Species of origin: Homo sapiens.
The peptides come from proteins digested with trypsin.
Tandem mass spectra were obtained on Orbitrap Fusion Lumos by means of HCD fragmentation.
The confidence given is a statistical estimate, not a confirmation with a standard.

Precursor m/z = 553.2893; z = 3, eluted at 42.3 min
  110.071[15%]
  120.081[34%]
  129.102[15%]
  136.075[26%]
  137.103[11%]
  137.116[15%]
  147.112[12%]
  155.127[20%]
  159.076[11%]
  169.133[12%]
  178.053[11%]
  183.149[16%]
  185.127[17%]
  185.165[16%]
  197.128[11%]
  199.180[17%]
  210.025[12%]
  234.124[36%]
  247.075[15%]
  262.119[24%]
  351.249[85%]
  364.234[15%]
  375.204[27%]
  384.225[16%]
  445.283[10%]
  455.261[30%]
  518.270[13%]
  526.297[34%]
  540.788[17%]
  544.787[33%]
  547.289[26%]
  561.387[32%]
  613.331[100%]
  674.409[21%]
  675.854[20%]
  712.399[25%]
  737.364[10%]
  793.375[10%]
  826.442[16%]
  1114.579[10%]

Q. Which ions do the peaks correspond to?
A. 185.127 = y1, 384.225 = y3, 455.261 = y4, 526.297 = y5, 613.331 = y6, 712.399 = y7, 826.442 = y8, 262.119 = b2, 375.204 = b3, 234.124 = a2, 547.289 = parent-H2O^3, 159.076 = int SA, 120.081 = immonium F

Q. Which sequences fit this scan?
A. NFILDQTNVSAAAQR(+10) (high, 99%)

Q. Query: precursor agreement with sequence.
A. Using the theoretical m/z of 553.2892, one obtains an error of +0.1 ppm.

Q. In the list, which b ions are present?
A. b2 and b3.

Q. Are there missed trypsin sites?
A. No missed cleavages.